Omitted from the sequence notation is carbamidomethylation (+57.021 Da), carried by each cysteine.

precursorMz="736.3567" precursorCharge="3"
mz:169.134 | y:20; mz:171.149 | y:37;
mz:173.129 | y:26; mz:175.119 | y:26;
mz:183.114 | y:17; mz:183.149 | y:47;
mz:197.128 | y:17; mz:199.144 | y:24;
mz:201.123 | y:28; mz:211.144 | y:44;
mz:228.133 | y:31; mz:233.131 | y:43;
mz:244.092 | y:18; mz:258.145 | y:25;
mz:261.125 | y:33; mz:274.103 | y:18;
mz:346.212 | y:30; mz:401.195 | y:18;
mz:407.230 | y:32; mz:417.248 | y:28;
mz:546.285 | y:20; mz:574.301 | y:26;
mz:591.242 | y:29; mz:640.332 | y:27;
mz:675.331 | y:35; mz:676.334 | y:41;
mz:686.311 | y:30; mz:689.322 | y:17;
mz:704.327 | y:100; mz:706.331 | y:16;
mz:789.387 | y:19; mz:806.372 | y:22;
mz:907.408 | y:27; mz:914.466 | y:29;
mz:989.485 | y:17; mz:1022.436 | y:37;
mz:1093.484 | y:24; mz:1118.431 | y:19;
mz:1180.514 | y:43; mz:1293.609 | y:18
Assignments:
- 346.212: y3
- 417.248: y4
- 546.285: y5
- 675.331: y6
- 806.372: y7
- 907.408: y8
- 1022.436: y9
- 1093.484: y10
- 1180.514: y11
- 1293.609: y12
- 261.125: b2
- 591.242: b6
- 704.327: b7
- 914.466: b9
- 258.145: y2-NH3
- 197.128: b2-CH4SO
- 640.332: b7-CH4SO
- 686.311: b7-H2O
- 233.131: a2
- 676.334: a7
- 173.129: int(IS-CO)
- 183.114: int(IS-H2O)
- 183.149: int(LP-CO)
- 201.123: int(IS)
- 211.144: int(LP)
- 274.103: int(ADS)
Call: M[Oxidation]LADSGLPIISADTMEEAAQK
P(correct): 0.99
Mods: oxidation on M1 | Chemical formula: C92H155N23O35S2 | Calculated mass: 2206.0497 Da | Protein match: Succinate--CoA ligase [ADP-forming] subunit beta (sucC, Q1LR71) | Protein positions: 360-380 | Organism: Cupriavidus metallidurans | Precursor neutral mass: 2206.048 Da | Order not shown by the fragments: M1-L2, A3-G6, P8-I9, A19-K21

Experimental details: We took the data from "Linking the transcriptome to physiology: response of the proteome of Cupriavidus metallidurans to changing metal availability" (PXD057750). Origin (species): Cupriavidus metallidurans CH34. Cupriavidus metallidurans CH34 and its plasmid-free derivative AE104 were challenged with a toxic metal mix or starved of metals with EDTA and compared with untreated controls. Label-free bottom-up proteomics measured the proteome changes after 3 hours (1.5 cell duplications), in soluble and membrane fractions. The sample: medium: Tris-buffered mineral salt medium with sodium gluconate. The protease here was trypsin. The measurements used Orbitrap Exploris 480 as the mass spectrometer and HCD for fragmentation.